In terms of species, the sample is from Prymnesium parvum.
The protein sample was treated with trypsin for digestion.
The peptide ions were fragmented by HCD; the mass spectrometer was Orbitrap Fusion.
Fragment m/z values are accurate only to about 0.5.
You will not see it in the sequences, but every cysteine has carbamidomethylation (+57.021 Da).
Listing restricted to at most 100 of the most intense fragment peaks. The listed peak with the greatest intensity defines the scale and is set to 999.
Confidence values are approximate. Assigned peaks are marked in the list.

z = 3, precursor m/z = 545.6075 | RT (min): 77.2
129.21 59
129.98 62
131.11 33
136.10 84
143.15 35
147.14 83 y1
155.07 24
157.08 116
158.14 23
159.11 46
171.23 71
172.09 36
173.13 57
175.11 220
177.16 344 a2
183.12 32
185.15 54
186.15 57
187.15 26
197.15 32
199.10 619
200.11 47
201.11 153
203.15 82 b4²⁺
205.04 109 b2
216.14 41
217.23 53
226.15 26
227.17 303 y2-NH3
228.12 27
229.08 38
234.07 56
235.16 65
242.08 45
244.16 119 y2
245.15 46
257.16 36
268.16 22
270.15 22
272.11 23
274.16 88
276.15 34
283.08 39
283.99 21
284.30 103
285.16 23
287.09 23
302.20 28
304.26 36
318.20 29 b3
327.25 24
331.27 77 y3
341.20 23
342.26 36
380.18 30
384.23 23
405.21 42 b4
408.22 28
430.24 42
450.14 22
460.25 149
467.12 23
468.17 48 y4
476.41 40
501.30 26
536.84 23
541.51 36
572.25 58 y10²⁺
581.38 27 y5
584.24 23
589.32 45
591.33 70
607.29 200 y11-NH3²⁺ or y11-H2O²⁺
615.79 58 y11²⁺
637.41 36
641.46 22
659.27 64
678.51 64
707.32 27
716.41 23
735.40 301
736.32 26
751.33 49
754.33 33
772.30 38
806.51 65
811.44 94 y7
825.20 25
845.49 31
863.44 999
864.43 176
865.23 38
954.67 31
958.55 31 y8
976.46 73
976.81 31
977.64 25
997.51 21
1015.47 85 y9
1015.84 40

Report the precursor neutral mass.
M = (m/z − 1.00728) × 3 = 1633.801 Da.

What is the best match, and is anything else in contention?
GFLSSQGFTEIHSPK (99%)